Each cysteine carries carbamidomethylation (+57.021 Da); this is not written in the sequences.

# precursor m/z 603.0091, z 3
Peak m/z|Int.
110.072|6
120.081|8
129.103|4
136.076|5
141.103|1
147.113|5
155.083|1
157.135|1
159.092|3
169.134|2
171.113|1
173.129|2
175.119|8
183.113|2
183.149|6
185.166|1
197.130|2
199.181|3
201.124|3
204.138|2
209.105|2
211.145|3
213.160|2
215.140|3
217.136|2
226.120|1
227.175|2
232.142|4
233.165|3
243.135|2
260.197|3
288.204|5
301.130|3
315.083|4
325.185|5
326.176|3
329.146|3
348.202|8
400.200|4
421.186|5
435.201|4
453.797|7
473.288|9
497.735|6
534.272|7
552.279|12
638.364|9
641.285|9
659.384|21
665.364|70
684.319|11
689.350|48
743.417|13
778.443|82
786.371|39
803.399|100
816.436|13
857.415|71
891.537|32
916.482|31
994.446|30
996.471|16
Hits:
1. AHETLLLLLNSELQGR (prob. 0.99)
Chemical formula: C79H135N23O25
Monoisotopic mass: 1805.9999 Da
Cleavages seen: 10 of 15
Organism: Toxoplasma gondii
Measured neutral mass: 1806.005 Da
Marked peaks: 110.072 (immonium H) | 175.119 (y1) | 197.130 (internal TL-H2O) | 199.181 (internal LL-CO) | 209.105 (b2) | 215.140 (internal TL) | 227.175 (internal LL) | 232.142 (y2) | 243.135 (internal EL) | 421.186 (b4-H2O) | 473.288 (y4) | 534.272 (b5-H2O) | 552.279 (b5) | 665.364 (b6) | 689.350 (y6) | 778.443 (b7) | 786.371 (y7-NH3) | 803.399 (y7) | 891.537 (b8) | 916.482 (y8)

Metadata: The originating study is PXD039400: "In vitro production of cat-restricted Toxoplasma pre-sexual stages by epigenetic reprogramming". Species in the dataset: Homo sapiens and Toxoplasma gondii RH. Experimental condition: strain: RH AP2XII-1 mAID / AP2XI-2 mAID; material: infected human foreskin fibroblast cells; genotype: AP2XII-1 and AP2XI-2 conditional double knockdown (auxin-inducible degron); treatment: indole-3-acetic acid (AP2 depletion); time: 48 h; medium: DMEM with 10% fetal bovine serum. Protein cleavage by trypsin. Mass spectrometer: Q Exactive HF.